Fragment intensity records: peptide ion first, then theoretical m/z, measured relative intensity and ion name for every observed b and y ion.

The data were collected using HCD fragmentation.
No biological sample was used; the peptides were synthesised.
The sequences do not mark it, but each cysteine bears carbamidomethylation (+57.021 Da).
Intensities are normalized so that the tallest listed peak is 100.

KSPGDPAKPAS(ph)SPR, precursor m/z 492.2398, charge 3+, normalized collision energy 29
157.097	3	b3++
175.119	6	y1
216.134	36	b2
272.172	15	y2
291.648	3	b6++
347.650	100	y6++
359.204	18	y3
411.697	15	y7++
485.235	73	b5
495.742	58	y9++
526.202	6	y4
630.293	67	y12++
653.325	58	b7
673.809	21	y13++
694.292	58	y6
781.420	21	b8
822.387	3	y7
990.477	6	y9

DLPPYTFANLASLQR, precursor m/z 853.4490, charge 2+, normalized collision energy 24
229.118	2	b2
326.171	1	b3
503.294	2	y4
739.394	100	y13++
872.495	2	y8
1019.563	3	y9
1120.611	2	y10
1380.727	7	y12

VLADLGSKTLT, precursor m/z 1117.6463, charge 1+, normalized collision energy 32
213.160	25	b2
284.197	6	b3
399.224	68	b4
462.292	33	y4
512.308	29	b5
549.324	17	y5
569.329	20	b6
606.346	33	y6
656.361	20	b7
719.430	22	y7
784.456	33	b8
834.457	11	y8
885.504	100	b9
905.494	14	y9
998.588	50	b10

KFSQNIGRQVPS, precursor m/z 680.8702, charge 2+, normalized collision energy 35
203.103	100	y2
276.171	19	b2
302.171	4	y3
363.203	5	b3
466.259	18	b8++
491.261	3	b4
530.288	46	b9++
579.823	37	b10++
586.331	4	y5
605.304	3	b5
628.349	6	b11++
643.352	29	y6
718.388	5	b6
756.436	18	y7
870.479	28	y8
931.511	10	b8
998.538	16	y9
1059.569	9	b9
1085.570	65	y10
1158.638	16	b10
1232.638	30	y11

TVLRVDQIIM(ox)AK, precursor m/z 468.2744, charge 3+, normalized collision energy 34
147.113	24	y1
201.123	30	b2
218.150	29	y2
235.658	1	b4++
365.185	31	y3
467.257	2	y8++
470.309	4	b4
478.269	33	y4
545.308	7	y9++
591.353	11	y5
593.337	16	b10++
601.850	100	y10++
651.384	17	y11++
684.404	20	b6
812.462	19	b7
834.439	1	y7
933.507	2	y8

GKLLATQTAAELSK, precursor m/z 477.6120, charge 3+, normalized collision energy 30
147.113	27	y1
186.124	42	b2
234.145	51	y2
274.158	3	y5++
292.692	2	b6++
299.208	17	b3
309.676	2	y6++
347.229	35	y3
356.721	2	b7++
360.200	5	y7++
412.292	31	b4
476.271	28	y4
483.329	36	b5
547.309	98	y5
584.377	17	b6
618.346	79	y6
712.435	12	b7
719.393	100	y7
847.452	6	y8

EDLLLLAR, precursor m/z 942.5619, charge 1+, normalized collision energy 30
175.119	31	y1
245.077	3	b2
246.156	4	y2
358.161	23	b3
359.240	4	y3
471.245	25	b4
472.324	2	y4
584.329	21	b5
585.408	3	y5
697.413	5	b6
698.492	100	y6
768.450	3	b7
813.519	8	y7

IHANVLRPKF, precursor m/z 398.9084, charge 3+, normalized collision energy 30
166.086	100	y1
251.150	79	b2
294.181	6	y2
322.187	15	b3
330.713	2	y5++
380.247	9	y6++
391.234	17	y3
402.746	9	b7++
436.230	13	b4
437.269	13	y7++
451.272	4	b8++
472.787	32	y8++
535.299	13	b5
541.317	85	y9++
547.335	32	y4
660.419	62	y5
759.488	28	y6
873.531	36	y7
944.568	23	y8

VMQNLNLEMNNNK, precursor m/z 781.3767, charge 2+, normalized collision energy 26
147.113	6	y1
231.116	23	b2
261.156	9	y2
359.175	22	b3
375.199	12	y3
473.218	16	b4
489.242	28	y4
545.271	3	y9++
586.302	21	b5
620.282	47	y5
666.322	30	y11++
700.345	7	b6
731.842	12	y12++
749.325	65	y6
813.429	9	b7
862.409	45	y7
976.452	100	y8
1073.512	3	b9
1089.536	38	y9
1187.555	4	b10
1203.579	66	y10
1331.637	25	y11

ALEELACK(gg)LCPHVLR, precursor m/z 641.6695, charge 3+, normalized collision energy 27
175.119	12	y1
185.128	43	b2
262.669	3	y4++
288.203	16	y2
311.195	7	y5++
314.171	17	b3
387.271	8	y3
391.211	12	y6++
443.214	21	b4
447.753	5	y7++
524.330	5	y4
556.298	8	b5
568.821	13	y8++
621.383	56	y5
627.335	6	b6
648.837	59	y9++
684.355	100	y10++
740.897	66	y11++
781.414	34	y6
787.365	2	b7
805.419	54	y12++
869.940	95	y13++
894.498	26	y7
926.482	5	y14++
1029.503	2	b8
1136.636	7	y8
1142.587	3	b9
1296.666	6	y9
1367.703	3	y10

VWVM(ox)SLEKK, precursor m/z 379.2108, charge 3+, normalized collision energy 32
138.108	3	y2++
147.113	51	y1
275.208	91	y2
286.155	68	b2
302.687	2	y5++
376.205	21	y6++
385.223	15	b3
404.250	34	y3
425.739	30	y7++
517.334	21	y4
518.778	8	y8++
532.259	4	b4
604.366	100	y5
751.402	89	y6
850.470	30	y7